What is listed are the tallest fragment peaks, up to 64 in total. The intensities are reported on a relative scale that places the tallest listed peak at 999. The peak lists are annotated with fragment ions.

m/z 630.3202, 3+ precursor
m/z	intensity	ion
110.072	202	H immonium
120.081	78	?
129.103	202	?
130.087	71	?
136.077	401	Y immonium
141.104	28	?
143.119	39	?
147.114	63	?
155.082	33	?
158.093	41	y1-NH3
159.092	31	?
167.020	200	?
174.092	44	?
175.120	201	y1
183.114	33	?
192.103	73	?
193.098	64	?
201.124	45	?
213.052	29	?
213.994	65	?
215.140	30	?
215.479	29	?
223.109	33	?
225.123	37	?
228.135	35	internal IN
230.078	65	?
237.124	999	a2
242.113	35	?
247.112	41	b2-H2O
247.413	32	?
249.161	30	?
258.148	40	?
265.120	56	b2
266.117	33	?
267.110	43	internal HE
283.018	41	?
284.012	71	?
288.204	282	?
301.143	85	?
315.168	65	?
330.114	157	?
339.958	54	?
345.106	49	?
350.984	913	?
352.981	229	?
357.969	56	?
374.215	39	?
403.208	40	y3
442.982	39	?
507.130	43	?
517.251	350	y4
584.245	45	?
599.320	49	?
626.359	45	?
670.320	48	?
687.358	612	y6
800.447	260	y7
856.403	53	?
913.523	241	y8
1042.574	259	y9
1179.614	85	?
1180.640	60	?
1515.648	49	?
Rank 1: TYQAM(ox)VHELLGINNNR, near certain
PTMs: oxidation on M5
Formula: C80H129N25O26S
Monoisotopic mass: 1887.9261 Da
Mass error: +6.7 ppm
Matched intensity: 48%
Bonds covered: 8 of 15
Neutral mass: 1887.939 Da
Order taken from the database: T1-Y2, Q3-H7, G11-I12

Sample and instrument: Sample from Homo sapiens. The technique used to fragment the peptides was HCD.